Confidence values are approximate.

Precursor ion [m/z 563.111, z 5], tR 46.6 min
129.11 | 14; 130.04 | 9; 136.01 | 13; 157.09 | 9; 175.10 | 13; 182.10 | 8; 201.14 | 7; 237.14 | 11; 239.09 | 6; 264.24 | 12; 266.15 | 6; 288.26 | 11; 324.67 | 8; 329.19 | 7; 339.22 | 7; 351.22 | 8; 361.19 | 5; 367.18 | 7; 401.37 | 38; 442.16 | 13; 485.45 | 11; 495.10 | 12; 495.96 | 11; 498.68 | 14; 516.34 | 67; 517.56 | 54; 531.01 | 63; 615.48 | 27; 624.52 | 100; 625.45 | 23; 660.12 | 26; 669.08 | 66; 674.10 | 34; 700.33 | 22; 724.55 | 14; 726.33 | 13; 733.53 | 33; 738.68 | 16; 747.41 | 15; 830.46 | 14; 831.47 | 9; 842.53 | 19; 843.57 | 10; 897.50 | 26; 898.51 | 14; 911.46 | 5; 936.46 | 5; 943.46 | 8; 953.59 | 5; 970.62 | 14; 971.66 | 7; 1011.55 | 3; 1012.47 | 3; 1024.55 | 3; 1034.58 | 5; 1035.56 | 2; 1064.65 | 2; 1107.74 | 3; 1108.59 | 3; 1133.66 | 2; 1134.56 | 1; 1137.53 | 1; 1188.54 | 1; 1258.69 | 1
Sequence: GDRILEVNHVNVEGATHKQVVDLIR
Match probability: 0.99
Monoisotopic mass: 2810.5151 Da; Backbone bonds with an ion: 18 of 24; Source protein: Sorting nexin-27 (SNX27, Q96L92); Precursor neutral mass: 2810.519 Da; Order not fixed by the main ion series: G1-R3, L5-E6, V7-N8, G14-T16
Peaks accounted for: {"b11²⁺": 624.52, "y4": 516.34, "y12²⁺": 669.08, "y3": 401.37, "b12²⁺": 674.10, "y13²⁺": 733.53, "y5": 615.48, "y12-H2O²⁺": 660.12, "b8": 897.50, "b19³⁺": 700.33, "y7": 842.53, "b13²⁺": 738.68, "y8": 970.62, "b8+i": 898.51, "y13-H2O²⁺": 724.55, "b4": 442.16, "y1": 175.10, "y2": 288.26, "y7+i": 843.57, "y1-H2O": 157.09, "y8+i": 971.66, "y3²⁺": 201.14, "b3": 329.19, "y8-NH3": 953.59, "b9": 1034.58, "y9": 1107.74, "y19²⁺": 1064.65, "b9+i": 1035.56, "b10": 1133.66, "b10+i": 1134.56}

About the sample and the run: The analysed material came from Homo sapiens. Experimental condition: strain: HEK293T; material: cells; extract: GFP-Trap immunoprecipitate, on-bead tryptic digest. For digestion, trypsin was used. The instrument was Orbitrap Fusion, and the fragmentation method was HCD. The fragment scans are low resolution (about ±0.5 m/z).